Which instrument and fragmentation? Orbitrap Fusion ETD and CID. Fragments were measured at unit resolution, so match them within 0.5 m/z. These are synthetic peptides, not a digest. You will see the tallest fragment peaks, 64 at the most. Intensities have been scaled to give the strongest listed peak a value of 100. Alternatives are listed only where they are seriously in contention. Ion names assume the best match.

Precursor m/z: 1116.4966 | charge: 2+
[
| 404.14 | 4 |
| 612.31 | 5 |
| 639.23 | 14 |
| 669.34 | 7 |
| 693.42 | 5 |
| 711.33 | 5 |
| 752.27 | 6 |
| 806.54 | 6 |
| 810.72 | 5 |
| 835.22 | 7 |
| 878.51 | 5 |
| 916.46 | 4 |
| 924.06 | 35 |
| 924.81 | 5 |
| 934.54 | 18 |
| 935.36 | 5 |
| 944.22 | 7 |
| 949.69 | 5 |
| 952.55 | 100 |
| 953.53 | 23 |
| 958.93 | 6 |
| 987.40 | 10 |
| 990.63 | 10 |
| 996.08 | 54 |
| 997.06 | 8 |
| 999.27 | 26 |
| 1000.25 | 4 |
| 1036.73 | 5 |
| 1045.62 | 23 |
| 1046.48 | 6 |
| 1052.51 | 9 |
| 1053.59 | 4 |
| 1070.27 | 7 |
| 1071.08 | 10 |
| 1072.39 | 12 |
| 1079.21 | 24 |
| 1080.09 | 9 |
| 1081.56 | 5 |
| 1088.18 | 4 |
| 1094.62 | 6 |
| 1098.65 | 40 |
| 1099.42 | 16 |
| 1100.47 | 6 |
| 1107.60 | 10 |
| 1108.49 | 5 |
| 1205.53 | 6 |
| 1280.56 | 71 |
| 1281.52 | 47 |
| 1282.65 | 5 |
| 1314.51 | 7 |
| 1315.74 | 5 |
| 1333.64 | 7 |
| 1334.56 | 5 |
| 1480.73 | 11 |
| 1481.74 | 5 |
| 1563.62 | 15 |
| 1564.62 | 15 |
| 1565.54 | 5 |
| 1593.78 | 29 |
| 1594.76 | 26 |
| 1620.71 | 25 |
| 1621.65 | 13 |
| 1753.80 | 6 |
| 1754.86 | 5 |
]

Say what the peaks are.
612.31 (b(7)+) | 639.23 (y(5)+) | 669.34 (b(8)+) | 752.27 (y(6)+) | 924.06 (y(16)++) | 934.54 (b(18)++ or b(11)-H2O+) | 952.55 (y(17)++ or b(11)+) | 996.08 (y(18)++) | 999.27 (b(19)++) | 1045.62 (y(19)++) | 1079.21 (b(20)++) | 1107.60 (precursor-H2O++) | 1205.53 (b(13)+) | 1280.56 (y(10)+) | 1281.52 (y(10)+ M+1) | 1333.64 (b(14)+) | 1334.56 (b(14)+ M+1) | 1480.73 (b(15)+) | 1481.74 (b(15)+ M+1) | 1563.62 (y(13)+) | 1564.62 (y(13)+ M+1) | 1593.78 (b(16)+) | 1594.76 (b(16)+ M+1) | 1620.71 (y(14)+) | 1621.65 (y(14)+ M+1) | 1753.80 (b(17)+) | 1754.86 (b(17)+ M+1)

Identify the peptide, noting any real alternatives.
AAVSGPEGPGEPRQFIC[Carbamidomethyl]NEC[Carbamidomethyl]G (0.99)

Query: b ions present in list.
b7, b8, b13, b14, b15, b16, b17, b19 and b20.

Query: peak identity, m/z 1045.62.
It is y(19)++ at m/z 1045.62: the last 19 residues (VSGPEGPGEPRQFICNECG), charge 2+.

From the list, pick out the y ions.
y5, y6, y10, y13, y14, y16, y18 and y19.